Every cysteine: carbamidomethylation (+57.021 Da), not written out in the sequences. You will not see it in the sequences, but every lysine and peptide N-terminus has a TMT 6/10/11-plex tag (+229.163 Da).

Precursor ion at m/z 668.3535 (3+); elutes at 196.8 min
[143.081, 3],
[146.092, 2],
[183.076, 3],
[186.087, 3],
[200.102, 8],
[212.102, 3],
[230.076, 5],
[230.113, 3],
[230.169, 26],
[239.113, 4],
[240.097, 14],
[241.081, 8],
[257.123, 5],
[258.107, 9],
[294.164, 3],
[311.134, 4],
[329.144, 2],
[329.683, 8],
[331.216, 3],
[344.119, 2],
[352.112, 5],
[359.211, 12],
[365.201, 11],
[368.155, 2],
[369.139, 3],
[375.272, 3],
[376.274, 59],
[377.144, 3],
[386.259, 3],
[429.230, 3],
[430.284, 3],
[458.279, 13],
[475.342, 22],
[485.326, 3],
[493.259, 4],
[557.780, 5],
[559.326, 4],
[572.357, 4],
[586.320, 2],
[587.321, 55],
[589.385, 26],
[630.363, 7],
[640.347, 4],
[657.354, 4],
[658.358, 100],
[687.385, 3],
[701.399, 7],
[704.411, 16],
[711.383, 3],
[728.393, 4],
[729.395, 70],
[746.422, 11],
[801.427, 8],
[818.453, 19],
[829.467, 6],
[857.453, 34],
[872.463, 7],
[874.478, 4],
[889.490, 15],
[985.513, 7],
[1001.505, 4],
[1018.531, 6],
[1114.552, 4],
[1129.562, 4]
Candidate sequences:
* EVEAAQQEANDNVK 99%
Mods: only the fixed ones
Calculated monoisotopic mass: 2002.0373 Da
Precursor mass error: +0.7 ppm
Backbone bonds with an ion: 13 of 13
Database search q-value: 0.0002
Precursor neutral mass: 2002.039 Da
Residues whose order the peaks leave open: none
Ion assignments:
y1	376.274
y2	475.342
y3	589.385
y4	704.411
y5	818.453
y6	889.490
y7	1018.531
b1	359.211
b2	458.279
b3	587.321
b4	658.358
b5	729.395
b6	857.453
b7	985.513
b8	1114.552
y3-NH3	572.357
y4-NH3	687.385
y5-NH3	801.427
y6-NH3	872.463
y7-NH3	1001.505
y8-NH3	1129.562
b4-H2O	640.347
b5-H2O	711.383
a1	331.216
a2	430.284
a3	559.326
a4	630.363
a5	701.399
internal AA	143.081
internal AN	186.087
internal AQ	200.102
internal ND	230.076
internal QE-CO	230.113
internal QE-H2O	240.097
internal QQ	257.123
internal QE	258.107
internal QEA-H2O	311.134
internal QEA	329.144
internal NDN	344.119
intact tag	230.169

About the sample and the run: Material from Chlamydomonas reinhardtii was analysed. Digestion enzyme: trypsin. Fragmentation by HCD.